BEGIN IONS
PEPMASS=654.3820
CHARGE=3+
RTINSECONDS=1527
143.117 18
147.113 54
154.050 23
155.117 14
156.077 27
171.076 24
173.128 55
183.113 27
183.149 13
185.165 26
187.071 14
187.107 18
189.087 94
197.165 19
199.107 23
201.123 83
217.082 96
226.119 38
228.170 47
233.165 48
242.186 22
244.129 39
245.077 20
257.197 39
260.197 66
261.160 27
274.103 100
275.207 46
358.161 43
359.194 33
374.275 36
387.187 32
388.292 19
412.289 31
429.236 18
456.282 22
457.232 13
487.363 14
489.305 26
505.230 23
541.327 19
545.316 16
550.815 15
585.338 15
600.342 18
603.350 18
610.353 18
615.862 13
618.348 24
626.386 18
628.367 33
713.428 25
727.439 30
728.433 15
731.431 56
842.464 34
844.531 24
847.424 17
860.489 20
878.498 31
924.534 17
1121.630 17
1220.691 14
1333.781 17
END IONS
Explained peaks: 147.113 = y(1), 173.128 = a(2), 183.113 = b(2)-H2O, 201.123 = b(2), 257.197 = y(2)-H2O, 274.103 = int(SEG), 275.207 = y(2), 358.161 = int(LED), 359.194 = a(4), 374.275 = y(3), 387.187 = b(4), 412.289 = int(GLKL), 456.282 = int(KLVD), 457.232 = int(LEDV), 489.305 = y(4), 505.230 = int(FLED), 600.342 = y(5)-H2O, 610.353 = b(6)-H2O, 615.862 = b(11)++, 618.348 = y(5), 628.367 = b(6), 713.428 = y(6)-H2O, 731.431 = y(6), 860.489 = y(7)-H2O, 878.498 = y(7), 924.534 = y(16)++, 1121.630 = y(9), 1220.691 = y(10), 1333.781 = y(11)
Candidates, best first:
* LSEGLKLVDKFLEDVKK (highly likely)
* SEGLKLVDKFLEDVKKL (less likely)
PTMs: none
Formula: C90H153N21O27
Monoisotopic mass: 1960.1245 Da
Mass error: -0.2 ppm
Explained intensity: 49%
Bonds covered: 13 of 16
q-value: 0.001

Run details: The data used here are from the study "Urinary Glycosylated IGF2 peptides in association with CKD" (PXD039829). Material from Homo sapiens was analysed. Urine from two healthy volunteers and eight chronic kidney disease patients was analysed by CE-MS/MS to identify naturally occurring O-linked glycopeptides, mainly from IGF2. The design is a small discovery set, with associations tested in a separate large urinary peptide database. The sample: material: urine; method: CE-MS/MS, Orbitrap Velos, positive mode, HCD. Was there a digestion step? No, the peptides were measured without protease treatment.